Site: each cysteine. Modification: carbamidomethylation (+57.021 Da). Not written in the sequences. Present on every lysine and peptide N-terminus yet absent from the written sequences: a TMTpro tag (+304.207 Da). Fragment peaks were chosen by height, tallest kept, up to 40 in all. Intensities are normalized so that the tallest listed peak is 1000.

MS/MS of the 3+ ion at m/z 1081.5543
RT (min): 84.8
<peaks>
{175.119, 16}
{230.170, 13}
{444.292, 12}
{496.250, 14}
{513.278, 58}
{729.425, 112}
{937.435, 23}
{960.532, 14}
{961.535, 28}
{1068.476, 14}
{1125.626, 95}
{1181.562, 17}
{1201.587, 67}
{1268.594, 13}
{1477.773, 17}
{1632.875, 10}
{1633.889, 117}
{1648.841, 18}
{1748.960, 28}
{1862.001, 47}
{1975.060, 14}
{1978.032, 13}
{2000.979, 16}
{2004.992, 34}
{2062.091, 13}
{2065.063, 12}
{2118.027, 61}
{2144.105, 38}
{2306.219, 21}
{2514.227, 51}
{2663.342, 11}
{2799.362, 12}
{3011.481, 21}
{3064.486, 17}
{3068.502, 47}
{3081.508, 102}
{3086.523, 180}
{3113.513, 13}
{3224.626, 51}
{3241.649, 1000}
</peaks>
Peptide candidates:
1. GSMNNEMLSPEVGPVRDPLADGVEVLGR	0.90
Molecular formula: C131[13C]7H229N37[15N]2O46S2; Calculated mass: 3241.6396 Da; Precursor error: +0.5 ppm; Share of listed intensity explained: 21%; Backbone bonds with an ion: 10 of 27; Taxon: Rattus norvegicus; Measured neutral mass: 3241.641 Da; Residues the ladder does not order: G1-M3, N4-E6, P10-E11, V12-D17, P18-D21, G22-E24, V25-G27
Peak identities:
- 175.119: y1
- 444.292: y4
- 729.425: y7
- 937.435: b6
- 1068.476: b7
- 1125.626: y11
- 1181.562: b8
- 1268.594: b9
- 1632.875: y16-NH3
- 1748.960: y17
- 1975.060: y19
- 2062.091: y20
- 2118.027: b17
- 2306.219: y22
- 2514.227: b21
- 2663.342: y25
- 2799.362: b24

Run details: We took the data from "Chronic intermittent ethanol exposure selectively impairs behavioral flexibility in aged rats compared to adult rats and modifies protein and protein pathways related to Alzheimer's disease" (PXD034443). organism=Rattus norvegicus. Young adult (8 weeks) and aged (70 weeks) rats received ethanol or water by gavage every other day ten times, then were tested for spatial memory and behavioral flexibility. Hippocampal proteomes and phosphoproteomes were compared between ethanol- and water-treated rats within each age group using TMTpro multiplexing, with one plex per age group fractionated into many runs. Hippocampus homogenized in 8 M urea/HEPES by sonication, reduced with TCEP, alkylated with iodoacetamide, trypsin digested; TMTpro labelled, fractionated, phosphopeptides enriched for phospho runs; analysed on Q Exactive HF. Experimental condition: material: hippocampus; time: young adult (8 weeks old at start); tmt mix: ethanol gavage and water gavage rats; fraction: 17. Protease: trypsin. Acquired on Q Exactive HF.